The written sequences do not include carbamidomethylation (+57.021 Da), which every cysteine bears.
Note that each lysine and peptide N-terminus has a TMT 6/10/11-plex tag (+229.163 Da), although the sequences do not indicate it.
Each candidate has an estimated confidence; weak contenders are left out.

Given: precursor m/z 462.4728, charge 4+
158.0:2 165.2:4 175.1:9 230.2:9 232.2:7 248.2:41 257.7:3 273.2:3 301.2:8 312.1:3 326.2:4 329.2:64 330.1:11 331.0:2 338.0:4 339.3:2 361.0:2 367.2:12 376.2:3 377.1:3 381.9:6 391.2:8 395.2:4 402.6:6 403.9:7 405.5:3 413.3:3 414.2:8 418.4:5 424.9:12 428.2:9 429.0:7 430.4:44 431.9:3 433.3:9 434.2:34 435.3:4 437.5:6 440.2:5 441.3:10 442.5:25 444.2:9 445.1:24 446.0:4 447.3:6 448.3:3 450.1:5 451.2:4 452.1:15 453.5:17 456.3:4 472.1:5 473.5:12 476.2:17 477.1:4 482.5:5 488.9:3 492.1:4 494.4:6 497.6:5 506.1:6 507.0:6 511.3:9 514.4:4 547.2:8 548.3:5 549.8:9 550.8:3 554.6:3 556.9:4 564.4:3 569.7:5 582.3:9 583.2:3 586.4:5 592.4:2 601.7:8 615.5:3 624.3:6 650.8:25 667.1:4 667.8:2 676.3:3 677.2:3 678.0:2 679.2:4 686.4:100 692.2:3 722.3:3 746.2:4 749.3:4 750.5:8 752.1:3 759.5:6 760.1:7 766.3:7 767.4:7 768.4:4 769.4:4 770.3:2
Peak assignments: y1 at 175.1, y2 at 232.2, y3 at 329.2, y4 at 476.2, y5 at 547.2, y6 at 676.3, b1 at 367.2, b5++ at 442.5, b8++ at 650.8, b8+++ at 434.2, b9++ at 686.4, y4 iso1 at 477.1
Plausible peptides:
* HFMTHQCEAFPGR (confidence 99%)
Elemental formula: C78[13C]4H120N23[15N]O21S2
Monoisotopic mass: 1845.8606 Da
Intensity explained: 35%
Bond coverage: 8 of 12
Protein's organism: Paratrimastix pyriformis
Order not shown by the fragments: F2-H5, Q6-C7

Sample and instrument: Sample origin: Paratrimastix pyriformis. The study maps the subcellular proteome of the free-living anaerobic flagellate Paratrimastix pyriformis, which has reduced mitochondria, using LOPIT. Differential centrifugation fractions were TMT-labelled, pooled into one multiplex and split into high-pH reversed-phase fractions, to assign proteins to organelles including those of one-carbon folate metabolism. For digestion, trypsin was used. Fragment spectra were generated by CID and measured on Orbitrap Fusion. Low-resolution MS/MS; allow 0.5 m/z on fragment masses.